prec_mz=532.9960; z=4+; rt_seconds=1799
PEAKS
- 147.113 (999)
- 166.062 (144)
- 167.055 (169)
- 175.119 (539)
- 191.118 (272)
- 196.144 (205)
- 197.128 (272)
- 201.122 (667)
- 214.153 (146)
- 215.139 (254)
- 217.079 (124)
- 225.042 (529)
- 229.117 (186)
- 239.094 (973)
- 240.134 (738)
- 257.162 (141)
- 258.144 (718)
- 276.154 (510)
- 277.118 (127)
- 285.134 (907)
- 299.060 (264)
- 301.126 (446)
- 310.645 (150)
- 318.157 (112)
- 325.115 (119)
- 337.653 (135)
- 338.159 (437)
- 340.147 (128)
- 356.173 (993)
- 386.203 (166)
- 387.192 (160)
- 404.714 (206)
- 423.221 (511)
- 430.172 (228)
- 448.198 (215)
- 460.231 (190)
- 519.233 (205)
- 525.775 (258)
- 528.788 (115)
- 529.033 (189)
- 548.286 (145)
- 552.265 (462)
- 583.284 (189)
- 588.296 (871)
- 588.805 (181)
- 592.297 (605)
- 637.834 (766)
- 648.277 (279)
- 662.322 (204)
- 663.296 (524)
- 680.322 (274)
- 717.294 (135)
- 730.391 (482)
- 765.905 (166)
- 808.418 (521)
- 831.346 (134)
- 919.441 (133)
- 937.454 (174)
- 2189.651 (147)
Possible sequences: {"AFHYESNNDLEKQEFEK at M+1": "90%"}
PTMs: none | Elemental formula: C94H134N24O33 | Organism: Homo sapiens
Fragment assignments: 147.113 is y1 | 191.118 is a2 | 201.122 is internal-DL-28 | 217.079 is internal-ES | 229.117 is internal-DL | 257.162 is internal-KQ | 258.144 is y2-18 | 276.154 is y2 | 277.118 is internal-EF | 285.134 is internal-FH | 301.126 is internal-HY | 338.159 is b3-18 | 356.173 is b3 | 386.203 is internal-EKQ | 404.714 is y6^2+ | 423.221 is y3 | 430.172 is internal-HYE | 448.198 is internal-FHY | 460.231 is y7-18^2+ | 519.233 is b4 | 525.775 is y8^2+ | 552.265 is y4 | 583.284 is y9^2+ | 648.277 is b5 | 663.296 is y5-17 | 680.322 is y5 | 717.294 is b6-18 | 808.418 is y6 | 831.346 is b7-18 | 919.441 is y7-18 | 937.454 is y7

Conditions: Source organism: Homo sapiens. Recorded for this sample: clinical group: rheumatoid arthritis; material: CD56+ NK cells; treatment: tocilizumab; time: 4 months; method: LC-MS/MS Q Exactive. Digestion protease: trypsin. Ions fragmented via HCD.